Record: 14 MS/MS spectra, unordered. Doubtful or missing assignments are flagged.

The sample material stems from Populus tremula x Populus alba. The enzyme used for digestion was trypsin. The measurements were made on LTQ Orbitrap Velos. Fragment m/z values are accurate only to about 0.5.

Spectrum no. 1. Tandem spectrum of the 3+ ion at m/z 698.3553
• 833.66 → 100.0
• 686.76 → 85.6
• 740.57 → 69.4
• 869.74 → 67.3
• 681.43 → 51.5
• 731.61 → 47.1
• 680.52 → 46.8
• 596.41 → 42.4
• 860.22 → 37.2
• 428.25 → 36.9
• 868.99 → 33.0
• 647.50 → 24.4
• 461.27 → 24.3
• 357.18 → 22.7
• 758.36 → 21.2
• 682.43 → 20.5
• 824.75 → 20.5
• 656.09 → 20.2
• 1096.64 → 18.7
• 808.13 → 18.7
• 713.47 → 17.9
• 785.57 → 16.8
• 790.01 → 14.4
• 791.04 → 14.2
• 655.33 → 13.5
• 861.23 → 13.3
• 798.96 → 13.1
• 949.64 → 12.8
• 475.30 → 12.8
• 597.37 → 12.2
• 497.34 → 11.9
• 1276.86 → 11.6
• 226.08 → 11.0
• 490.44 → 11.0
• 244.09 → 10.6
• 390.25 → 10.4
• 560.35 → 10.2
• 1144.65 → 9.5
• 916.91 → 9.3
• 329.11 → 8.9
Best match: [+27.9949]-SQIASVVANVFSNTSVAENK [0.75]; else S[+27.9949]QIASVVANVFSNTSVAENK [0.10]
Peak labels (top candidate): 226.08 [b2-H2O]; 244.09 [b2]; 357.18 [b3]; 390.25 [y3]; 428.25 [b4]; 461.27 [y4]; 475.30 [y9^2]; 490.44 [b10-H2O^2]; 497.34 [b5-H2O]; 560.35 [y5]; 596.41 [b6-H2O]; 647.50 [y6]; 655.33 [y12^2]; 713.47 [b7]; 731.61 [y14-H2O^2]; 740.57 [y14^2]; 758.36 [b15-H2O^2]; 790.01 [y15^2]; 808.13 [b16-H2O^2]; 833.66 [y16^2]; 860.22 [y17-H2O^2]; 868.99 [y17^2]; 949.64 [y9]; 1096.64 [y10]; 1144.65 [b11]

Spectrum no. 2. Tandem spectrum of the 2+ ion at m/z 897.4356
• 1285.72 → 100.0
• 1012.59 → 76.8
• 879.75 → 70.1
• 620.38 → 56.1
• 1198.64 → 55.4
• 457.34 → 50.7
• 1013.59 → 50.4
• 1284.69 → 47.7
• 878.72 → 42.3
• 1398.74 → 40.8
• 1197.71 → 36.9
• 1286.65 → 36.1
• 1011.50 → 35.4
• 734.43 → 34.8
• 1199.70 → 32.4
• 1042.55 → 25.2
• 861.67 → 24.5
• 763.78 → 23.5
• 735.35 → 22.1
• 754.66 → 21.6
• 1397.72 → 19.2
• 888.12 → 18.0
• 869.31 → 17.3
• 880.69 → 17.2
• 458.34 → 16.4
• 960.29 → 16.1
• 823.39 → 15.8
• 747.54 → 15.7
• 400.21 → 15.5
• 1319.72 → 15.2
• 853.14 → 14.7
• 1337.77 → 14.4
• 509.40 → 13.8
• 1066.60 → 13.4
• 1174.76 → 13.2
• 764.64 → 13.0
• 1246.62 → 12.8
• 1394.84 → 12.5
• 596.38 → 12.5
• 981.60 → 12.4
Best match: GPLQLSWNYN[+0.9840]YGPAGR [0.45]; else GPLQLSWN[+0.9840]YNYGPAGR [0.25]; else GPIQLSWN[+0.9840]YNYGPAGR [0.25]
Peak labels (top candidate): 400.21 [y4]; 457.34 [y5]; 458.34 [y5 iso1]; 509.40 [b5]; 596.38 [b6]; 620.38 [y6]; 869.31 [y15^2]; 1012.59 [y9]; 1013.59 [y9 iso1]; 1042.55 [b9-NH3]; 1174.76 [b10]; 1198.64 [y10]; 1199.70 [y10 iso1]; 1285.72 [y11]; 1286.65 [y11 iso1]; 1319.72 [b11-H2O]; 1337.77 [b11]; 1394.84 [b12]; 1398.74 [y12]

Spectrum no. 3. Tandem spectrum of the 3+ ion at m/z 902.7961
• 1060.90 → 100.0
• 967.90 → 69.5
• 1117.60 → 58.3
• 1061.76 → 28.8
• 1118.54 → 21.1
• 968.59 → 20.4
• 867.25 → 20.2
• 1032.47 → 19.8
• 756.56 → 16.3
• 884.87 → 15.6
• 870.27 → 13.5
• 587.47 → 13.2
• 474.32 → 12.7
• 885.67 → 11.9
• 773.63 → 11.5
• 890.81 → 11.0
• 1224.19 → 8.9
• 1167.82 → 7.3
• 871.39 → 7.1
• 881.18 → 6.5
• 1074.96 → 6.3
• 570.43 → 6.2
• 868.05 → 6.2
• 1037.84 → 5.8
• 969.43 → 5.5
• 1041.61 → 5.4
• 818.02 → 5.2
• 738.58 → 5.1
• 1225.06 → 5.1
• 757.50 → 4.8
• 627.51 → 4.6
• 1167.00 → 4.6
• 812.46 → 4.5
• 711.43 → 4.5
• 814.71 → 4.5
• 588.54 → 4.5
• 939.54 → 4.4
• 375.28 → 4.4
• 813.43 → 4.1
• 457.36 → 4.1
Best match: IFNVLGEPVDD[+57.0215]LGPVDTGTTSPIHR [0.10]; else IFNVLGEPVD[+57.0215]DLGPVDTGTTSPIHR [0.10]; else IFNVLGEPVDDLGPVD[+57.0215]TGTTSPIHR [0.10]; else IFNVLGEPVDDLGPVDTGTTSPIH[+57.0215]R [0.05]; else something else [0.65]
Peak labels (top candidate): 375.28 [b3]; 474.32 [b4]; 587.47 [b5]; 588.54 [b5 iso1]; 870.27 [b8]; 871.39 [b8 iso1]; 939.54 [b18-H2O^2]; 967.90 [y18^2]; 1032.47 [y19^2]; 1060.90 [y20^2]

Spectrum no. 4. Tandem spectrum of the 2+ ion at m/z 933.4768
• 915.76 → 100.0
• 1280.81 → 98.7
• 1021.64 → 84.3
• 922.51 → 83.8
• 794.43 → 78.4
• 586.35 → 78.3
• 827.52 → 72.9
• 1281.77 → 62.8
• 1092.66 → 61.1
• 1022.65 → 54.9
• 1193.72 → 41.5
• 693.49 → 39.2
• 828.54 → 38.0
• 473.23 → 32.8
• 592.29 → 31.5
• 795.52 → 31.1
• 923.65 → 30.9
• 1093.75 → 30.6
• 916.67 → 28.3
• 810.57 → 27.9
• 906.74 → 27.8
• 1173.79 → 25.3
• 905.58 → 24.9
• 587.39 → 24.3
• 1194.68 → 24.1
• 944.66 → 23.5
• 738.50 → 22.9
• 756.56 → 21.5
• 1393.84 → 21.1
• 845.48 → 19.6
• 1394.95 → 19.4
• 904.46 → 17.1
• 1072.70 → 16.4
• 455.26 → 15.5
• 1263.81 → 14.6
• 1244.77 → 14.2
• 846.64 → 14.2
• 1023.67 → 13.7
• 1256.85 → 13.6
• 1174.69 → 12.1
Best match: [+57.0215]-LSSQISTAVQTTTENTK [0.65]; else something else [0.35]
Peak labels: 455.26 [b4-H2O]; 473.23 [b4]; 586.35 [b5]; 587.39 [b5 iso1]; 592.29 [y5]; 693.49 [y6]; 756.56 [b7-H2O]; 794.43 [y7]; 795.52 [y7 iso1]; 827.52 [b8-H2O]; 828.54 [b8-H2O iso1]; 845.48 [b8]; 904.46 [y8-H2O]; 905.58 [y8-NH3]; 922.51 [y8]; 923.65 [y8 iso1]; 944.66 [b9]; 1021.64 [y9]; 1022.65 [y9 iso1]; 1072.70 [b10]; 1092.66 [y10]; 1093.75 [y10 iso1]; 1173.79 [b11]; 1174.69 [b11 iso1]; 1193.72 [y11]; 1194.68 [y11 iso1]; 1256.85 [b12-H2O]; 1263.81 [y12-NH3]; 1280.81 [y12]; 1281.77 [y12 iso1]; 1393.84 [y13]; 1394.95 [y13 iso1]

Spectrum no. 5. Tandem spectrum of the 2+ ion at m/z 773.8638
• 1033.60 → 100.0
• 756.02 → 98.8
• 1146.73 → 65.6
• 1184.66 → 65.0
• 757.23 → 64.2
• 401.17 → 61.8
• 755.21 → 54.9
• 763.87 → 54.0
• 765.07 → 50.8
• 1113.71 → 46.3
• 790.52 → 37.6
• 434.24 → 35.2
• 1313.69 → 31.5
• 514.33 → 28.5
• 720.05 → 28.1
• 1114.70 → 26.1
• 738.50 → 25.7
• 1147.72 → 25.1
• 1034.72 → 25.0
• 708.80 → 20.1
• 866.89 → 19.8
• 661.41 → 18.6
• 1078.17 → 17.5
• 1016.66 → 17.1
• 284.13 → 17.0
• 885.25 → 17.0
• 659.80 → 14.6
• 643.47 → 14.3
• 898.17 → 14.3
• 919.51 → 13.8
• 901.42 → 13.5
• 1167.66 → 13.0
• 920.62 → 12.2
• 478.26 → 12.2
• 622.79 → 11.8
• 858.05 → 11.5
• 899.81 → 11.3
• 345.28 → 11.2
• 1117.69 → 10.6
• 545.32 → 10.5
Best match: [+27.9949]-ESGVINEENIAESK [0.90]
Modifications: formylation on the N-terminus
Matched intensity: 52%
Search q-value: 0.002
Peak labels: 284.13 [b3-H2O]; 345.28 [y3-H2O]; 401.17 [b4]; 434.24 [y4]; 514.33 [b5]; 643.47 [y6-H2O]; 661.41 [y6]; 790.52 [y7]; 919.51 [y8]; 1033.60 [y9]; 1034.72 [y9 iso1]; 1113.71 [b10]; 1114.70 [b10 iso1]; 1146.73 [y10]; 1147.72 [y10 iso1]; 1167.66 [b11-NH3]; 1184.66 [b11]; 1313.69 [b12]

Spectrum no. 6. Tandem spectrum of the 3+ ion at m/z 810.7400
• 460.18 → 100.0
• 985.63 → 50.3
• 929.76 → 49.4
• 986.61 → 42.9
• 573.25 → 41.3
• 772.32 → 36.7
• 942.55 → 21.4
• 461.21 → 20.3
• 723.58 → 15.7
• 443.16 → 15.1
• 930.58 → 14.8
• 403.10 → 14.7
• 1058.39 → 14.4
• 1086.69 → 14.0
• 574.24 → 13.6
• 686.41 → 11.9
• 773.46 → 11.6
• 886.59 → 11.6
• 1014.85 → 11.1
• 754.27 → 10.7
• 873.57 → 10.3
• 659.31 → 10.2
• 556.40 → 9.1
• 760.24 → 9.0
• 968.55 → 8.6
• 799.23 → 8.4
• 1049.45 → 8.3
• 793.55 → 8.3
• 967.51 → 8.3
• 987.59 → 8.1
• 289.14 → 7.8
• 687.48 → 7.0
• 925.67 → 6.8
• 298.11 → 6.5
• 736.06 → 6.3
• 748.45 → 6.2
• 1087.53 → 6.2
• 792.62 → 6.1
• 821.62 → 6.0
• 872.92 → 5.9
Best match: DTVSQQINVTC[+71.0371]EVQQLLGNNR [0.70]; else something else [0.30]
Peak labels: 289.14 [y2]; 298.11 [b3-H2O]; 403.10 [b4 or y3]; 443.16 [y4-NH3]; 460.18 [y4]; 461.21 [y4 iso1]; 573.25 [y5]; 574.24 [y5 iso1]; 659.31 [b6]; 686.41 [y6]; 687.48 [y6 iso1]; 723.58 [y12^2]; 736.06 [b13-H2O^2]; 754.27 [b7-H2O]; 772.32 [b7]; 773.46 [b7 iso1]; 872.92 [b15^2]; 886.59 [y15^2 or b8]; 925.67 [y8-NH3]; 929.76 [b16^2]; 942.55 [y8]; 967.51 [b9-H2O]; 968.55 [b9-NH3]; 985.63 [b9]; 1014.85 [y17^2 or b18^2]; 1058.39 [y18^2]; 1086.69 [b10]; 1087.53 [b10 iso1]

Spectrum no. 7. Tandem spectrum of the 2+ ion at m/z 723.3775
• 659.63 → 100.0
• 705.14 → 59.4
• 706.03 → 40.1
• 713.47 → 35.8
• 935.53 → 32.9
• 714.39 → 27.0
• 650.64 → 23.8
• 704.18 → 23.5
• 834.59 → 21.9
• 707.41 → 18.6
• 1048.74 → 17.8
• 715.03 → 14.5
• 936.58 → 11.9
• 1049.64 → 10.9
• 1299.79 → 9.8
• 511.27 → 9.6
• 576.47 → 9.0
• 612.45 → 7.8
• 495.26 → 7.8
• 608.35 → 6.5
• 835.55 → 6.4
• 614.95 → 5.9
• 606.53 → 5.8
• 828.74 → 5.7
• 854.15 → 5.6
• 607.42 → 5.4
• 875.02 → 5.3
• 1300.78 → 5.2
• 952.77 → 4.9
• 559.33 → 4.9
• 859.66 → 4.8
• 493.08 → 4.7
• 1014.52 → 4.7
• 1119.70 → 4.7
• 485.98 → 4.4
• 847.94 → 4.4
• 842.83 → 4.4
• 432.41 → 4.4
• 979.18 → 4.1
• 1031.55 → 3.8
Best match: GAPTALTIDSSS[+27.9949]AVK [0.70]; else GAPTALTIDS[+27.9949]SSAVK [0.10]; else GAPTALTIDSS[+27.9949]SAVK [0.10]; else something else [0.10]
Peak labels (top candidate): 432.41 [y4]; 511.27 [b6]; 606.53 [y6]; 612.45 [b7]; 650.64 [y13-H2O^2]; 659.63 [y13^2]; 707.41 [b8-H2O]; 834.59 [y8]; 835.55 [y8 iso1]; 935.53 [y9]; 936.58 [y9 iso1]; 1014.52 [b11]; 1031.55 [y10-NH3]; 1048.74 [y10]; 1049.64 [y10 iso1]; 1119.70 [y11]; 1299.79 [b14]

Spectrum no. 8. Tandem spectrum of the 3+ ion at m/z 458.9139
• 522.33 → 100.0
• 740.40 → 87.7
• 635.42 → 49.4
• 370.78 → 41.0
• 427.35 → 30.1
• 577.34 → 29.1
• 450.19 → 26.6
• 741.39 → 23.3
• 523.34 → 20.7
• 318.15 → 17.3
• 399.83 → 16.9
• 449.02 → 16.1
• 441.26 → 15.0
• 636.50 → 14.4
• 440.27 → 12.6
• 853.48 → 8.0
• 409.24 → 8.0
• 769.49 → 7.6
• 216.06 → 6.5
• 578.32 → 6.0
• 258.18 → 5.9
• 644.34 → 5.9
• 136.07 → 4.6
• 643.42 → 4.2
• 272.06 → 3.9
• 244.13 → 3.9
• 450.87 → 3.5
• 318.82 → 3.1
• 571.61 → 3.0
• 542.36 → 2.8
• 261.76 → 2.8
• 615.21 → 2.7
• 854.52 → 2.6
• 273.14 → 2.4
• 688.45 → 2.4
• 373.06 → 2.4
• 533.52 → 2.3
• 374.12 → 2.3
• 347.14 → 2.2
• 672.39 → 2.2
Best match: [+57.0215]-HTLIIYDDLSK [0.50]; else H[+57.0215]TLIIYDDLSK [0.25]; else something else [0.25]
Peak labels (top candidate): 136.07 [immonium Y]; 261.76 [b4^2]; 318.15 [b5^2]; 347.14 [y3]; 370.78 [y6^2]; 399.83 [b6^2]; 409.24 [b3]; 427.35 [y7^2]; 522.33 [b4]; 523.34 [b4 iso1]; 577.34 [y5]; 578.32 [y5 iso1]; 635.42 [b5]; 636.50 [b5 iso1]; 740.40 [y6]; 741.39 [y6 iso1]; 853.48 [y7]; 854.52 [y7 iso1]

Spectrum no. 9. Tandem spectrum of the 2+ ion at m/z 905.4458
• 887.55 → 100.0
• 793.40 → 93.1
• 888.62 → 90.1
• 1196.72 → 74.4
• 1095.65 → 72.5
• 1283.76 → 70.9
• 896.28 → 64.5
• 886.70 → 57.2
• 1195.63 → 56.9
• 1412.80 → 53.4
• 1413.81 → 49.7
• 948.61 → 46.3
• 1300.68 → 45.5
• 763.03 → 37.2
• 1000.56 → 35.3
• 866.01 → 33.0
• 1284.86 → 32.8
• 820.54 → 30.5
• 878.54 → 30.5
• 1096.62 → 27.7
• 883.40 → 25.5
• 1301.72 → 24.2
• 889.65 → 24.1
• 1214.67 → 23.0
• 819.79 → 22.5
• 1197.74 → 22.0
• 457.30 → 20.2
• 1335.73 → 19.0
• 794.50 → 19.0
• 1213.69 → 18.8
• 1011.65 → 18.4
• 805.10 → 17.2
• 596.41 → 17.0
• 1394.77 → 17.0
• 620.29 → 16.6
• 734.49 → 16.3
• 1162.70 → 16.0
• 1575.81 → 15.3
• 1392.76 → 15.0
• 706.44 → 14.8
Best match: LNAVESTFQD[+57.0215]TESIAK [0.55]; else LNAVESTFQDTE[+57.0215]SIAK [0.15]; else something else [0.30]
Peak labels (top candidate): 596.41 [b6-H2O]; 820.54 [y7]; 896.28 [precursor-H2O^2]; 948.61 [y8]; 1095.65 [y9]; 1096.62 [y9 iso1]; 1162.70 [b10]; 1196.72 [y10]; 1197.74 [y10 iso1]; 1283.76 [y11]; 1284.86 [y11 iso1]; 1392.76 [b12]; 1394.77 [y12-H2O]; 1412.80 [y12]; 1413.81 [y12 iso1]; 1575.81 [b14-NH3]

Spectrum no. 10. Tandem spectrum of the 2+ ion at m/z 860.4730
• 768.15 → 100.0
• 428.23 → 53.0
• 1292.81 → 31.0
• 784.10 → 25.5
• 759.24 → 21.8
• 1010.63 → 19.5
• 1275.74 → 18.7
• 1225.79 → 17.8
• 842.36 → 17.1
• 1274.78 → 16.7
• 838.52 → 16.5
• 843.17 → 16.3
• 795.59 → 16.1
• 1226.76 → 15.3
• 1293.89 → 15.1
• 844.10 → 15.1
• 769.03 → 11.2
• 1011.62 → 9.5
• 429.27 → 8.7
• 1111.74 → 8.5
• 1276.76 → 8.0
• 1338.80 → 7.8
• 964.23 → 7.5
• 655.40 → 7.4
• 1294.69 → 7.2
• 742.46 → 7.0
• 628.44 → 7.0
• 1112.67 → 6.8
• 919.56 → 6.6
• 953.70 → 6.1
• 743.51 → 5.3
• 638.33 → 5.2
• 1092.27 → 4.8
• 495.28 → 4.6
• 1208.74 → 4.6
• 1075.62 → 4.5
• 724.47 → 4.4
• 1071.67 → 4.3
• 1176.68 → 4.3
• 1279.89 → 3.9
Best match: GQPVLNTGS[+27.9949]PITVPVGR [0.90]
Modifications: formylation on S9
Matched intensity: 72%
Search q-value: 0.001
Peak labels: 428.23 [y4]; 429.27 [y4 iso1]; 495.28 [b5]; 628.44 [y6]; 724.47 [y7-NH3]; 759.24 [y15-H2O^2]; 768.15 [y15^2]; 838.52 [y8]; 953.70 [y9]; 1010.63 [y10]; 1011.62 [y10 iso1]; 1075.62 [b11-NH3]; 1111.74 [y11]; 1112.67 [y11 iso1]; 1176.68 [b12-NH3]; 1208.74 [y12-NH3]; 1225.79 [y12]; 1226.76 [y12 iso1]; 1274.78 [b13-H2O]; 1275.74 [b13-NH3]; 1276.76 [b13-NH3 iso1]; 1292.81 [b13]; 1293.89 [b13 iso1]; 1338.80 [y13]

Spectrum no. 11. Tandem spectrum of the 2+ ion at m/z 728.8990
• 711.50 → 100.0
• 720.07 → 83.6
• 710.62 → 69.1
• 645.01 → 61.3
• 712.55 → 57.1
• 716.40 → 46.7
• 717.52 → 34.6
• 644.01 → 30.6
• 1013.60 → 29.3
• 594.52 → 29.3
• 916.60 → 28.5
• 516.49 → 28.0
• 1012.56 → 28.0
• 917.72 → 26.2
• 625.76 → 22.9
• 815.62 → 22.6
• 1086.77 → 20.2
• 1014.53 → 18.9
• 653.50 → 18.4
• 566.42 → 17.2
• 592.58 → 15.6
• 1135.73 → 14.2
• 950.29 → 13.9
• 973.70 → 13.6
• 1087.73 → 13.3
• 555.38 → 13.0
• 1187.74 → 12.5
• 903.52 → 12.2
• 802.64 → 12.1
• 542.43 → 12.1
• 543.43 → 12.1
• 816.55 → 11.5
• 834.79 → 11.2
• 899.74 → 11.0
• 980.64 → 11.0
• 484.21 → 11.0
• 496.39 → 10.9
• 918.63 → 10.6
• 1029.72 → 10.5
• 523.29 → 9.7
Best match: VGLTGLTVAEH[+57.0215]FR [0.55]; else VGLTGLTVAE[+57.0215]HFR [0.20]; else something else [0.25]
Peak labels (top candidate): 516.49 [y3]; 523.29 [b6-H2O]; 594.52 [y10^2]; 716.40 [y5]; 720.07 [precursor-H2O^2]; 815.62 [y6]; 816.55 [y6 iso1]; 916.60 [y7]; 1012.56 [y8-NH3]; 1029.72 [y8]; 1086.77 [y9]; 1087.73 [y9 iso1]; 1135.73 [b11]; 1187.74 [y10]

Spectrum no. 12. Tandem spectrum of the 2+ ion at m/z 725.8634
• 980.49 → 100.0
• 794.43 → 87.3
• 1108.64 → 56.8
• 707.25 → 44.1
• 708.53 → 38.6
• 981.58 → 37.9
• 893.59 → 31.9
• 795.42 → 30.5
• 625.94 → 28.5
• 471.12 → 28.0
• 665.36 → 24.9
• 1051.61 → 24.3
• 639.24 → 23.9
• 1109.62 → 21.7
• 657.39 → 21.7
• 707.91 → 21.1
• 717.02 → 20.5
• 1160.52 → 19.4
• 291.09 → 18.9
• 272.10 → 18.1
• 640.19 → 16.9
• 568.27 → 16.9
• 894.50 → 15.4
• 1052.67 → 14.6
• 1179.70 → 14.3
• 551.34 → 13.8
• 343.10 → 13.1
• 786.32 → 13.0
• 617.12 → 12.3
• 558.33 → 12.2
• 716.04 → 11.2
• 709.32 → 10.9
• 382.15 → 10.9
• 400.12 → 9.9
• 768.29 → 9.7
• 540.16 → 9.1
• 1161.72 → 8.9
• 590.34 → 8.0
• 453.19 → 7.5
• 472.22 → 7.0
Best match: unidentified

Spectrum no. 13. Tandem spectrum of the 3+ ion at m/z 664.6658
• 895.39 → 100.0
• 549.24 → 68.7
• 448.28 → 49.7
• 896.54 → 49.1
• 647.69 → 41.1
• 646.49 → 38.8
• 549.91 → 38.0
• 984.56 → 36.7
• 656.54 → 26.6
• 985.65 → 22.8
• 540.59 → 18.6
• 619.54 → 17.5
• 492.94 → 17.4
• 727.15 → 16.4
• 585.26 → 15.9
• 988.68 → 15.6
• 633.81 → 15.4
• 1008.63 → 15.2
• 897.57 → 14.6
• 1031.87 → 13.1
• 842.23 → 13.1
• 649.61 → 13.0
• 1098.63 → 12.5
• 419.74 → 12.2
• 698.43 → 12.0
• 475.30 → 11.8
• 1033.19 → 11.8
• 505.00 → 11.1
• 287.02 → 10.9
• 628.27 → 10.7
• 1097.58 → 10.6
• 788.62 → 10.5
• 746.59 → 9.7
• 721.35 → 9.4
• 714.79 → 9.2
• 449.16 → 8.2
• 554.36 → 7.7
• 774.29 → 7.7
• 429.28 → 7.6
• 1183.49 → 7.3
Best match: LASQNALSAQLPAFC[+57.0215]S[+27.9949]SAK [0.20]; else LASQNALSAQLPAFC[+57.0215]SS[+27.9949]AK [0.20]; else something else [0.60]
Peak labels (top candidate): 419.74 [b9-H2O^2]; 448.28 [y8^2]; 492.94 [b10^2]; 505.00 [y9^2]; 549.24 [b11^2]; 585.26 [b6]; 633.81 [b13^2]; 647.69 [y12^2]; 698.43 [b7]; 727.15 [y6]; 895.39 [y8]; 896.54 [y8 iso1]; 984.56 [b10]; 985.65 [b10 iso1]; 1008.63 [y9]; 1097.58 [b11]

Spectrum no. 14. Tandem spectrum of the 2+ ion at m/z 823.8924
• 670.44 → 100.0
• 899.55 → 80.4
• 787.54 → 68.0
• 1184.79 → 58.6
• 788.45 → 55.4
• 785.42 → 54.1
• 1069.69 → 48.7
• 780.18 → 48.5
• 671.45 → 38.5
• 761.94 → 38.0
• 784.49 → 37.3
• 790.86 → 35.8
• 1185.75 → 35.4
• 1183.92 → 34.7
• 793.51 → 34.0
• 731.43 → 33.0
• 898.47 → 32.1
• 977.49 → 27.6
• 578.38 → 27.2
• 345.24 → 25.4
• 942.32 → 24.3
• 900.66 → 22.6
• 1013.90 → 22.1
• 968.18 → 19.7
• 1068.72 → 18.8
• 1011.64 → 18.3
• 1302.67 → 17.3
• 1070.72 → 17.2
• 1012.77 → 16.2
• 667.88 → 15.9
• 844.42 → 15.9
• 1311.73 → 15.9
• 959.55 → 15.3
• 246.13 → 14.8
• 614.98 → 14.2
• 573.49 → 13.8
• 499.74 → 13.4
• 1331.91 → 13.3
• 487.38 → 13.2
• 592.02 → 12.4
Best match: SNNFDGLNN[+0.9840]PDIVAR [0.75]; else SNNFDGLN[+0.9840]NPDIVAR [0.20]
Peak labels (top candidate): 246.13 [y2]; 345.24 [y3]; 573.49 [y5]; 578.38 [b5]; 670.44 [y6]; 671.45 [y6 iso1]; 785.42 [y7]; 844.42 [b8-H2O]; 899.55 [y8]; 900.66 [y8 iso1]; 959.55 [b9-H2O]; 977.49 [b9]; 1069.69 [y10]; 1070.72 [y10 iso1]; 1184.79 [y11]; 1185.75 [y11 iso1]; 1302.67 [b12]; 1331.91 [y12]